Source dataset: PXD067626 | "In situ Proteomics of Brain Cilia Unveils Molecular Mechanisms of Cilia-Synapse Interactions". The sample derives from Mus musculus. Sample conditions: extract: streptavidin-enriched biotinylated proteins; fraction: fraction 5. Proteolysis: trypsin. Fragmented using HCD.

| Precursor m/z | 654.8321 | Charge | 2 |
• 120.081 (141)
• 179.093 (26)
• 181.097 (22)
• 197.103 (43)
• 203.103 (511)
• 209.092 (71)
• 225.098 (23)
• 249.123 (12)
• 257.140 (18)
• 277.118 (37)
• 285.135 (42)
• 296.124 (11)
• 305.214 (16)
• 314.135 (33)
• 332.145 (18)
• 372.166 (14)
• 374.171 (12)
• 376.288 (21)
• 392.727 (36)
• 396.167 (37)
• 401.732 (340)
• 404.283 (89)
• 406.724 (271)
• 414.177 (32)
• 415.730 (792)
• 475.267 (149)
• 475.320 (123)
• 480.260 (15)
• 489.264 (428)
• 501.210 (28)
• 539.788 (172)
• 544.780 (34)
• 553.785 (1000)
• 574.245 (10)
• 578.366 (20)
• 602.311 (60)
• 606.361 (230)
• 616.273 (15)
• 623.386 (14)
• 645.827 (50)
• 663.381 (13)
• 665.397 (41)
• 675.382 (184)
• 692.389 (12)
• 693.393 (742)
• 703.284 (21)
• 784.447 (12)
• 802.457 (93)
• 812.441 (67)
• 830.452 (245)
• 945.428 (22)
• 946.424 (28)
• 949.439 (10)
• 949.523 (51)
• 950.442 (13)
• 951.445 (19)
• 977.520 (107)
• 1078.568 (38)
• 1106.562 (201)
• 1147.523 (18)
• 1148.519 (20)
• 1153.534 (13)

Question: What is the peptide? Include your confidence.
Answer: [TMTpro]-VAMSHFEPS (confidence 99%)

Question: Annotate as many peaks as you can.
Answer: b7^2+ (553.785) | b5^2+ (415.730) | b4 (693.393) | y2 (203.103) | b6^2+ (489.264) | b5-18^2+ (406.724) | b5 (830.452) | b3 (606.361) | b7 (1106.562) | b4-18 (675.382) | F immonium (120.081) | b2 (475.320) | b6 (977.520) | a5 (802.457) | b1 (404.283) | b5-18 (812.441) | b8^2+ (602.311) | a6 (949.523) | parent-18^2+ (645.827) | int SH-28 (197.103) | int HF (285.135) | a4 (665.397) | a7 (1078.568) | int FE (277.118) | int HFE-18 (396.167) | b7-18^2+ (544.780) | y3-18 (314.135) | int HFE (414.177) | int SHFE (501.210) | int SH (225.098) | a1 (376.288) | a3 (578.366) | y3 (332.145) | int HF-28 (257.140) | cleaved tag (305.214) | y5 (616.273) | b6-18^2+ (480.260) | int SHF (372.166) | int FEP (374.171) | int FE-28 (249.123)

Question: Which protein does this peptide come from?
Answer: Aconitate hydratase, mitochondrial (Aco2, Q99KI0), residues 32 to 40.

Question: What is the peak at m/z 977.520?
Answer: The ion b6 accounts for m/z 977.520: the first 6 residues (VAMSHF), charge 1+.

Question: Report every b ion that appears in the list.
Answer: b1, b2, b3, b4, b5, b6, b7 and b8.

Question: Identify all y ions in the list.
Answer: y2, y3 and y5.